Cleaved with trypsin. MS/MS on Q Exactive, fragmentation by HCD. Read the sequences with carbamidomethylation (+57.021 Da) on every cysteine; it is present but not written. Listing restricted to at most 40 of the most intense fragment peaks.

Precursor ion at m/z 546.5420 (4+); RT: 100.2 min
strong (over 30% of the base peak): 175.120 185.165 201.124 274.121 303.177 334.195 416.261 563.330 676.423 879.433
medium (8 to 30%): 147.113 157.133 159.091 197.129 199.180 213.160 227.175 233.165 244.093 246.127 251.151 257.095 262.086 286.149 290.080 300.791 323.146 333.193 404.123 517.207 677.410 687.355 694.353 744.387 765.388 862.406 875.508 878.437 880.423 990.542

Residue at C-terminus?
Arginine, symbol R.

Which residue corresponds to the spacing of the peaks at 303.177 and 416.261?
A difference of 113.084 is observed; it matches leucine or isoleucine (L/I), residue mass 113.084.

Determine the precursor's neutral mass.
2182.139 Da [(m/z − 1.00728) × 4].

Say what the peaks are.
{"175.120": "y1", "303.177": "y2", "416.261": "y3", "563.330": "y4", "875.508": "y7", "990.542": "y8", "274.121": "b2", "517.207": "b4", "286.149": "y2-17", "246.127": "a2", "323.146": "internal-ANH", "404.123": "internal-CEN"}

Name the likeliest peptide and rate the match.
LCENIANHLKDAQLFIQR
P(correct): 0.99
Could also be: none

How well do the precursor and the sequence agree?
Against the calculated m/z of 546.5402, the error is +3.3 ppm.